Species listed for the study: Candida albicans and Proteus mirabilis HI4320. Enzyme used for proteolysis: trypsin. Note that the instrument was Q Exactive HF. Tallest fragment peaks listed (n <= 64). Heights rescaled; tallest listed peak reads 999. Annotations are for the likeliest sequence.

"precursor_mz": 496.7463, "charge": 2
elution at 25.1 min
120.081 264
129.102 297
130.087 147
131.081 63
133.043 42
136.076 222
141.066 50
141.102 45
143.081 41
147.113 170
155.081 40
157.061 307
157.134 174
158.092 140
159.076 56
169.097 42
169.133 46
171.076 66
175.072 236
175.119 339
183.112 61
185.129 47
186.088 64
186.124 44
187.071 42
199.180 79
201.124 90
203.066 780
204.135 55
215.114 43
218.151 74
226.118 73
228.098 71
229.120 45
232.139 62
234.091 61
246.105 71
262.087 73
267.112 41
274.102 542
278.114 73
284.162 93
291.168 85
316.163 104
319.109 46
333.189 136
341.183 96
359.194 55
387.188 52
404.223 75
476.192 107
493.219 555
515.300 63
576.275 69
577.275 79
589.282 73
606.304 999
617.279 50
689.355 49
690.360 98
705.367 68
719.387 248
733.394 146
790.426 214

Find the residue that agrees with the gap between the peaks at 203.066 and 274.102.
Taking the difference yields 71.036, in agreement with alanine (A), residue mass 71.037.

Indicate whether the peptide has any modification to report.
Yes, it is modified: carbamidomethylation on C6.

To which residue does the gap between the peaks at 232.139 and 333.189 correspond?
That is a gap of 101.050, so it matches threonine (T) (residue mass 101.048).

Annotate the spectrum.
ion	m/z
y1	175.119
y2	232.139
y3	333.189
y4	493.219
y5	606.304
y6	719.387
y7	790.426
b2	203.066
b3	274.102
b4	387.188
y1-17	158.092
y2-17	215.114
y3-17	316.163
y4-17	476.192
y5-17	589.282
a2	175.072
a3	246.105
a4	359.194
internal-TG-28	131.081
internal-TG-18	141.066
internal-AI-28	157.134
internal-TG	159.076
internal-AI	185.129
internal-DA	187.071
internal-C[Carbamidomethyl]T-28	234.091
internal-C[Carbamidomethyl]T	262.087
internal-C[Carbamidomethyl]TG	319.109
imm(C(cam))	133.043

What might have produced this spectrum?
SDAIIC[Carbamidomethyl]TGR
Confidence in the match: almost certain

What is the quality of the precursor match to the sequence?
From the calculated m/z, 496.7451, an error of +2.4 ppm follows.

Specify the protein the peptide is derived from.
NADP-dependent malic enzyme (maeB, B4EY66, Proteus mirabilis), residues 303 to 311.

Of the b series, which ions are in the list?
b2, b3 and b4.

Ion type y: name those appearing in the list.
y1, y2, y3, y4, y5, y6 and y7.